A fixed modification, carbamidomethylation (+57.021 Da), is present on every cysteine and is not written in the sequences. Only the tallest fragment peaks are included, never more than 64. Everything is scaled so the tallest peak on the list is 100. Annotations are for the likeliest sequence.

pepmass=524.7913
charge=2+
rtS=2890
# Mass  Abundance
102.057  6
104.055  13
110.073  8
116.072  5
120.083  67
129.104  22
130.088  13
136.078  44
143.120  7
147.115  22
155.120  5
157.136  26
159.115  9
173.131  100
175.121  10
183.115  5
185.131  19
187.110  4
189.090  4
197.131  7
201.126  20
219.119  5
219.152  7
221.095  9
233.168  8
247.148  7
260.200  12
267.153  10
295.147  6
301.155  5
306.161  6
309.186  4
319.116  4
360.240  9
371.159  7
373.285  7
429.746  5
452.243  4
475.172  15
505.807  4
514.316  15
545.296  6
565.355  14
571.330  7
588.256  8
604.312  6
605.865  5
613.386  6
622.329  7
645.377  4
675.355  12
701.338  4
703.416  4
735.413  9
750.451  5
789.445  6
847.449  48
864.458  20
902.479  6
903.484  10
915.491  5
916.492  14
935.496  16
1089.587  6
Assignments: 147.115 y1 | 622.329 y5 | 735.413 y6 | 864.458 y7 | 935.496 y8 | 185.131 b2 | 902.479 b8 | 129.104 y1-H2O | 130.088 y1-NH3 | 604.312 y5-H2O | 157.136 a2 | 102.057 Imm-E | 120.083 Imm-F
Ranking:
  LAELNDFVK | 0.90
Modifications: none; Chemical formula: C48H77N11O15; Theoretical neutral mass: 1047.5601 Da; Precursor mass error: +7.6 ppm; Bond coverage: 5 of 8; Observed mass: 1047.568 Da

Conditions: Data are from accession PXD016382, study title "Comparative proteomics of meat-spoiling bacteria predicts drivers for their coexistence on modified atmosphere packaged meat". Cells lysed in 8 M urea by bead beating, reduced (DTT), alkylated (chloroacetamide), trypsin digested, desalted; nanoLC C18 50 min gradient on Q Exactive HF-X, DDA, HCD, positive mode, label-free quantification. Proteins were digested with trypsin. The fragmentation method was HCD, and the measurements were made on Q Exactive HF-X.